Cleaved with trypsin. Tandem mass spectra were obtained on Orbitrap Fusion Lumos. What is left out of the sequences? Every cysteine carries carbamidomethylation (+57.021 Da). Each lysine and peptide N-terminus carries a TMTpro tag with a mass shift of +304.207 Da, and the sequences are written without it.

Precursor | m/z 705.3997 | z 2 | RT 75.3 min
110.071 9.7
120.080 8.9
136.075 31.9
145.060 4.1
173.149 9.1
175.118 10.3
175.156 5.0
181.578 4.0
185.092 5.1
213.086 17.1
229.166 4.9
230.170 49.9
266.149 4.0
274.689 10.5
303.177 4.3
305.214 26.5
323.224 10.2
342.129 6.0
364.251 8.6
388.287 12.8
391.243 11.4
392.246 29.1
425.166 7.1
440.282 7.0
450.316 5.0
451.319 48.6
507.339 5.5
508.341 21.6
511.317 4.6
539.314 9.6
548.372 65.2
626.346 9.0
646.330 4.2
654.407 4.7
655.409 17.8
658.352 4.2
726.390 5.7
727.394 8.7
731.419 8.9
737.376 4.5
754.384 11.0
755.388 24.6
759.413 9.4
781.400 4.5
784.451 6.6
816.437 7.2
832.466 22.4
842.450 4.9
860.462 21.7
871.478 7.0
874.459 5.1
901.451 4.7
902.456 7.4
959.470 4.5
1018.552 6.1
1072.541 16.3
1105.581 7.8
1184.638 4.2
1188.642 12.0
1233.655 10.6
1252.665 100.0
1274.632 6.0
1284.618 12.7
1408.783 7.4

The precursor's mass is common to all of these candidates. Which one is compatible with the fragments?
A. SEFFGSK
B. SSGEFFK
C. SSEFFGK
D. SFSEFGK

D, sequence SFSEFGK. Matches among the b and y ions: 4 for A, 4 for B, 8 for C and 12 for D.

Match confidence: 99%
Explained peaks: y_1 +K = 451.319, y_2 +G = 508.341, y_3 +F = 655.409, y_4 +E = 784.451, y_5 +S = 871.478, y_6 +F = 1018.552, b_1 +S = 392.246, b_2 +F = 539.314, b_3 +S = 626.346, b_4 +E = 755.388, b_5 +F = 902.456, b_6 +G = 959.470, b_4-H2O = 737.376, a_1 = 364.251, a_2 = 511.317, a_4 = 727.394, a_5 = 874.459, imm F = 120.080, tag ion = 305.214